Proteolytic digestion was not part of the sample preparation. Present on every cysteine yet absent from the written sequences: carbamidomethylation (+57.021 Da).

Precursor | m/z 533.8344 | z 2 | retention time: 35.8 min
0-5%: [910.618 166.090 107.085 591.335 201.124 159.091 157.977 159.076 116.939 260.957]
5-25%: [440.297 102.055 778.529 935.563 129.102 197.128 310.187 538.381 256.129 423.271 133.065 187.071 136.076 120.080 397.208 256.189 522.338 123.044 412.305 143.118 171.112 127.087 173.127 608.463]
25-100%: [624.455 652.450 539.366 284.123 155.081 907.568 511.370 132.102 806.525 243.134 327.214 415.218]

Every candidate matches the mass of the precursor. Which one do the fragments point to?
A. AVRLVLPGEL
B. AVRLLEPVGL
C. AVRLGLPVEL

A, that is, AVRLVLPGEL. b and y ions matched: 9 for A, 5 for B and 6 for C.

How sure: very high
Marked peaks:
132.102  y1
415.218  y4
171.112  b2
327.214  b3
440.297  b4
539.366  b5
652.450  b6
806.525  b8
935.563  b9
243.134  y2-H2O
397.208  y4-H2O
310.187  b3-NH3
423.271  b4-NH3
522.338  b5-NH3
143.118  a2
412.305  a4
511.370  a5
624.455  a6
778.529  a8
907.568  a9
127.087  PG-CO internal
155.081  PG internal
159.076  GE-CO internal
187.071  GE internal
284.123  PGE internal
102.055  immonium E